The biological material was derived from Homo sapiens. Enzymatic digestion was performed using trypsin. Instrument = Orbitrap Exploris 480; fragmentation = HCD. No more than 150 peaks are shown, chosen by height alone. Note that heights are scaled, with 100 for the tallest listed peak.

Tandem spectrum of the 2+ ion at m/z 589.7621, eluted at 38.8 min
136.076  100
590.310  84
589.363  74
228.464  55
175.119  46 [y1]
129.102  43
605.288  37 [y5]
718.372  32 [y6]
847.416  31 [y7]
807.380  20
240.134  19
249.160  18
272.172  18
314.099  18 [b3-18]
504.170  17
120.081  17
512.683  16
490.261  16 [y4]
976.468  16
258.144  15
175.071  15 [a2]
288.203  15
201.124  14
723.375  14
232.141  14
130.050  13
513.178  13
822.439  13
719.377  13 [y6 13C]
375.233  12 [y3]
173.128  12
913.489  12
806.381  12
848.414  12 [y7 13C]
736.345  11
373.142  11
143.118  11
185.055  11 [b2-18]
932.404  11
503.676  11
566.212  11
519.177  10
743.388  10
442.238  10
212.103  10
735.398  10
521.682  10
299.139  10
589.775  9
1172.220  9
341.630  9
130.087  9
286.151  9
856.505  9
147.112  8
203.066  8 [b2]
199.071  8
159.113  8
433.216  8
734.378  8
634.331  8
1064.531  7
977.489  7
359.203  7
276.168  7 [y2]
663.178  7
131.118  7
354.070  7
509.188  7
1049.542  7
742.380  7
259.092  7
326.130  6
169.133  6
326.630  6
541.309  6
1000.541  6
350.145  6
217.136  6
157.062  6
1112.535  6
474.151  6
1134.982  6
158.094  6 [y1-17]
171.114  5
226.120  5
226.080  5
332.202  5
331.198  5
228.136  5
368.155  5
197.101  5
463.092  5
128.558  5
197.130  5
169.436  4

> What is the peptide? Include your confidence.
DSEEIDDVTR [99%]

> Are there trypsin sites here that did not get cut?
The peptide contains none.

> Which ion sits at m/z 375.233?
m/z 375.233 is identified as y3, representing the last 3 residues (VTR), charge 1+.

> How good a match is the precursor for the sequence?
The m/z calculates to 589.7622, so the error is -0.2 ppm.